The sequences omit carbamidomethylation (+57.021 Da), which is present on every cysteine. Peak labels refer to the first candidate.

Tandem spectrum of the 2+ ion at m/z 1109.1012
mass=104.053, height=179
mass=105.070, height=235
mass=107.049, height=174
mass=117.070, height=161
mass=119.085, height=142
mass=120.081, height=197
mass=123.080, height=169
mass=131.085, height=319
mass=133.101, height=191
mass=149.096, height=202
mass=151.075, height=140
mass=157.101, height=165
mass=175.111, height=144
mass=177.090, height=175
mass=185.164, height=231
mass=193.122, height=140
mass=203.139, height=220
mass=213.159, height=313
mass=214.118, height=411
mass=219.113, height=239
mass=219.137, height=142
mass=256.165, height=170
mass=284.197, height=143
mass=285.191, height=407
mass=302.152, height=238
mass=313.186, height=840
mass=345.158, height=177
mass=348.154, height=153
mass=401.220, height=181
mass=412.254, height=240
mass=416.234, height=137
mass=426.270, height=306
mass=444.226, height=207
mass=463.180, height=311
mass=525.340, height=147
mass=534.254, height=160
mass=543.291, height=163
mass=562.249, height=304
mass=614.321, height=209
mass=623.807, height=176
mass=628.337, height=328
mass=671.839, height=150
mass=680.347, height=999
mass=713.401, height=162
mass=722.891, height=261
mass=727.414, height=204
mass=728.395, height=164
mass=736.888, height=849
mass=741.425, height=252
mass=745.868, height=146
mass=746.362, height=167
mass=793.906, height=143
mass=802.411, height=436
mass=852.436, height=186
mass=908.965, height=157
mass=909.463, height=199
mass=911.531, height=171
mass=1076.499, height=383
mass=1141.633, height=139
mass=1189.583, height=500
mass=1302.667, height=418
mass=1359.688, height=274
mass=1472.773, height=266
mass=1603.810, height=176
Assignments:
203.14 y2 +IA
219.11 b2 +FA
348.15 b3 +E
463.18 b4 +D
562.25 b5 +V
1076.50 b11
1189.58 b12 +I
1302.67 b13 +I
1359.69 b14 +G
680.35 b14++
1472.77 b15 +L
736.89 b15++
1603.81 b16 +M
802.41 b16++
908.97 b19++ +VGG
284.20 y3-H2O
671.84 b14-NH3++
534.25 a5
214.12 int VGG
256.17 int GVV
302.15 int GLM
313.19 int VGGV
345.16 int MVGG
401.22 int GLMV
104.05 imm. M
120.08 imm. F
909.46 b19++ isotope
Match: FAEDVGSNKGAIIGLMVGGVVIA (firm)
Calculated mass: 2216.1875 Da
Explained intensity: 54%
Bond coverage: 12 of 22
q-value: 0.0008
Observed mass: 2216.188 Da
Residues whose order the peaks leave open: F1-A2, G6-A11, V17-G19, I22-A23

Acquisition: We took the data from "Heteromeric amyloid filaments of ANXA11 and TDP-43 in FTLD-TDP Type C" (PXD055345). The analysed material came from Homo sapiens. Recorded for this sample: material: prefrontal cortex, sarkosyl-insoluble filament extract; clinical group: FTLD-TDP type C; extract: sarkosyl-insoluble, chymotrypsin digest; fraction: 5. Cleavage enzyme: chymotrypsin. Measured on Q Exactive Plus (HCD).